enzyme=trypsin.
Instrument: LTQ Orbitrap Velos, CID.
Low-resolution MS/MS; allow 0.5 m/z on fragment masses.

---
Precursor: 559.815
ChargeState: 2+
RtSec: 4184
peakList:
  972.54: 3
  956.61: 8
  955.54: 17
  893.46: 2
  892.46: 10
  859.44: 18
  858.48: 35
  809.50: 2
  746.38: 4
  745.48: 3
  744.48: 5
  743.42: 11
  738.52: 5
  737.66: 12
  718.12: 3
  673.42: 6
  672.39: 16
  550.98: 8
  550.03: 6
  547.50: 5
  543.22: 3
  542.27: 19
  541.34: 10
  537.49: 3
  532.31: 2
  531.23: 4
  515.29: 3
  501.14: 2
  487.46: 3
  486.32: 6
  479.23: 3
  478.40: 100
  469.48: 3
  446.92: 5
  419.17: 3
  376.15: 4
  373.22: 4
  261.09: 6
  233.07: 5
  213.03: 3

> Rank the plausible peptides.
{"YPDAWLLLK": 0.99}

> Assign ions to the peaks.
y3 = 373.22, y4 = 486.32, y5 = 672.39, y6 = 743.42, y7 = 858.48, y8 = 955.54, y8++ = 478.40, b2 = 261.09, b3 = 376.15, b6 = 746.38, b7 = 859.44, b8 = 972.54, a2 = 233.07, a4 = 419.17, parent-H2O++ = 550.98, y5 isotope = 673.42, y6 isotope = 744.48, y8 isotope = 956.61

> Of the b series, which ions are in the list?
b2, b3, b6, b7 and b8.